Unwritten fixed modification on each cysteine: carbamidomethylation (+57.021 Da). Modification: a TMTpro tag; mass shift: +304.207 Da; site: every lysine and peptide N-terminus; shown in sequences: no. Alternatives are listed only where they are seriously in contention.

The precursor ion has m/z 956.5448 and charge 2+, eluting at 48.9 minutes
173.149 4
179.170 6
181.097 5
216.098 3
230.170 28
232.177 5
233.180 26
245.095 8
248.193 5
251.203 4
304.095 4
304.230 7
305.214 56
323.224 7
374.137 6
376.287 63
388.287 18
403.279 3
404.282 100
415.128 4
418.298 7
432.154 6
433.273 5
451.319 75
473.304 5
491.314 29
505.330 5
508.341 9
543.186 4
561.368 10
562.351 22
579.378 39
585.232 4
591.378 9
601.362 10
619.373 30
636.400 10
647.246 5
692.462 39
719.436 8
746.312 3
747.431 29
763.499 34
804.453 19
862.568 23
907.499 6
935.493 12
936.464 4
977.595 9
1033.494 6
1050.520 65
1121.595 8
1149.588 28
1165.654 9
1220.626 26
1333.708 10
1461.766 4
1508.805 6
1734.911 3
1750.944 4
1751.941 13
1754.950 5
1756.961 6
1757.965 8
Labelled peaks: {"404.282": "b1", "451.319": "y1", "1050.520": "b7", "376.287": "a1", "305.214": "tag ion", "692.462": "y3", "579.378": "y2", "763.499": "y4", "619.373": "b3", "491.314": "b2", "747.431": "b4", "1149.588": "b8", "1220.626": "b9", "862.568": "y5", "562.351": "y2-NH3", "804.453": "b5", "935.493": "b6", "1333.708": "b10", "561.368": "y2-H2O", "601.362": "b3-H2O", "977.595": "y6", "1165.654": "y8", "591.378": "a3", "719.436": "a4", "1121.595": "a8", "907.499": "a6", "1033.494": "b7-NH3", "432.154": "int. QGMD", "1508.805": "y11", "473.304": "b2-H2O", "1461.766": "b11", "304.095": "int. GMD", "216.098": "int. SQ"}
Rank 1: VSQQGMDVALQK
Conf.: 99%
Calculated monoisotopic mass: 1911.0745 Da
Cleavages seen: 11 of 11
From protein: Glutamate receptor ionotropic, delta-2 (Grid2, Q63226)
Protein positions: 188-199
Organism: Rattus norvegicus
Observed mass: 1911.075 Da
Order not fixed by the main ion series: none

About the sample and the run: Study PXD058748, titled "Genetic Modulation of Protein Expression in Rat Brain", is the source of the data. In terms of species, the sample is from Rattus norvegicus. Conditions of this sample: material: whole brain. Protein digestion was performed with trypsin. MS instrument: Orbitrap Fusion | fragmentation: HCD.